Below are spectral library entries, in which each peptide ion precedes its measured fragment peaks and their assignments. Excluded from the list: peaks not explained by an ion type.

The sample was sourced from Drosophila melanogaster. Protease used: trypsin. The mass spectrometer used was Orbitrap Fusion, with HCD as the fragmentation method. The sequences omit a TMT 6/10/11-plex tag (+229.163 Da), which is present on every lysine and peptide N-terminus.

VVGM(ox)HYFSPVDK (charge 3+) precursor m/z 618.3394
120.0808 4 imm F
136.0758 33 imm Y
230.1701 56 tag ion
301.2435 11 a1
329.2384 19 b1
344.2154 9 y4^2
376.2754 100 y1
385.2148 46 b5^2
400.3118 4 a2
428.3067 9 b2
452.7489 33 y6-NH3^2
466.7465 12 b6^2
485.3284 40 b3
491.3025 41 y2
542.7924 6 y7^2
568.3656 61 b4-CH4SO
574.7914 4 b8-H2O^2
590.3711 20 y3
632.3640 70 b4
687.4238 86 y4
705.4246 23 b5-CH4SO
741.4285 6 a5
769.4230 20 b5
774.4559 48 y5
921.5247 32 y6
1084.5864 7 y7
Reliability: secure

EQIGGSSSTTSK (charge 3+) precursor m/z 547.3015
184.0719 6 internal GGS-H2O
202.0824 3 internal GGS
230.1703 22 tag ion
331.2179 3 a1
359.2128 16 b1
376.2758 43 y1
445.2975 4 y2-H2O
459.2769 6 a2
463.3080 100 y2
487.2717 79 b2
564.3560 72 y3
572.3610 13 a3
600.3561 42 b3
629.3827 12 a4
647.3936 2 y4-H2O
657.3779 31 b4
665.4040 27 y4
686.4042 4 a5
714.3994 53 b5
752.4363 14 y5
773.4366 14 a6
783.4210 18 b6-H2O
801.4318 32 b6
839.4689 4 y6
860.4691 8 a7
870.4533 14 b7-H2O
888.4639 16 b7
947.5012 6 a8
957.4854 12 b8-H2O
975.4962 7 b8
1058.5334 4 b9-H2O
Reliability: secure